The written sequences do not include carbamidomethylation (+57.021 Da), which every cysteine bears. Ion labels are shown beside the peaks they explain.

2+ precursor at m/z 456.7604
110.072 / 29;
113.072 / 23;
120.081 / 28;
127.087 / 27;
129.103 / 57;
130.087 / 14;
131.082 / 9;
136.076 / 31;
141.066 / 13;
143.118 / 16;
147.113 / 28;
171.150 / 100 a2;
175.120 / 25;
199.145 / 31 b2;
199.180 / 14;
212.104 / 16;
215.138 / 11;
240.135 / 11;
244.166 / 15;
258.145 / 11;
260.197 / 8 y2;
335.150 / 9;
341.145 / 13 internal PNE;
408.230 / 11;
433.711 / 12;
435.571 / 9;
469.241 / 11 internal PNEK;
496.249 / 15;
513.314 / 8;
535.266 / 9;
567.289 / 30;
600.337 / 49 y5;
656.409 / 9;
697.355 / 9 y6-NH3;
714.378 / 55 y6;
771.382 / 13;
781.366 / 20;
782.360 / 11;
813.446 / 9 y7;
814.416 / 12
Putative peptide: VVNPNEKL [99%]
Mods: none
Chemical formula: C40H69N11O13
Intensity explained: 34%
Bonds covered: 4 of 7
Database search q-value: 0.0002
Observed mass: 911.506 Da
Residues the ladder does not order: P4-E6, K7-L8

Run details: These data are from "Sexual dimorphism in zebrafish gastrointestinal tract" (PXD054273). The material is from Danio rerio. Sample conditions: material: gastrointestinal tract. The proteins underwent trypsin digestion. How were the spectra acquired? On Q Exactive HF, using HCD.